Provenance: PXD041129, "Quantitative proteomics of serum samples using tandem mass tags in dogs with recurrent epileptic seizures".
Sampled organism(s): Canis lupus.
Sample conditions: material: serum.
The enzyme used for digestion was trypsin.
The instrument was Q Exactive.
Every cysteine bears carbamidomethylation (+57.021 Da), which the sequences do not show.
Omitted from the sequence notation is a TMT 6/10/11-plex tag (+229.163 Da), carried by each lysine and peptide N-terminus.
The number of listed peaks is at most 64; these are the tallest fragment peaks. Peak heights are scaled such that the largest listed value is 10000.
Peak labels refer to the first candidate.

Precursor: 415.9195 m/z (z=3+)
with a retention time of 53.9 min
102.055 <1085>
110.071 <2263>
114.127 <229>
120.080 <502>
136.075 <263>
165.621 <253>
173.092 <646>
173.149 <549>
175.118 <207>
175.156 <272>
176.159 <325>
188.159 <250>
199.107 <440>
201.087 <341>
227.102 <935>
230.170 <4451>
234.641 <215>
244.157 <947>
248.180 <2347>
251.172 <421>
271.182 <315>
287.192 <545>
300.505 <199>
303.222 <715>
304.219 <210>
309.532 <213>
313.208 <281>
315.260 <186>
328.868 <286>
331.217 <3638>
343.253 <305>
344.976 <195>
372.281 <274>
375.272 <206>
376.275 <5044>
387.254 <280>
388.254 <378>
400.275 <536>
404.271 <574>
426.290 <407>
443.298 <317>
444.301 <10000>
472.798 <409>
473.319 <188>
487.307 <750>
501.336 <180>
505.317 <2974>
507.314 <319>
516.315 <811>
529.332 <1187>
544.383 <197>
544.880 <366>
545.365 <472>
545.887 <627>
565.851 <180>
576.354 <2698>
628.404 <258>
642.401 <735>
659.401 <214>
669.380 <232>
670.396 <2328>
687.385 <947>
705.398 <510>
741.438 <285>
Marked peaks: 376.275 is y1 | 230.170 is cleaved tag | 505.317 is y2 | 576.354 is y3 | 670.396 is b4 | 102.055 is immonium E | 244.157 is y2-H2O++ | 687.385 is y4-H2O | 487.307 is y2-H2O | 642.401 is a4 | 705.398 is y4 | 741.438 is b5
Proposed peptide: PLTEAEK (speculative, 35%); else ITPEAEK (speculative, 30%); else ITPEEAK (speculative, 5%); else none of these (speculative, 30%)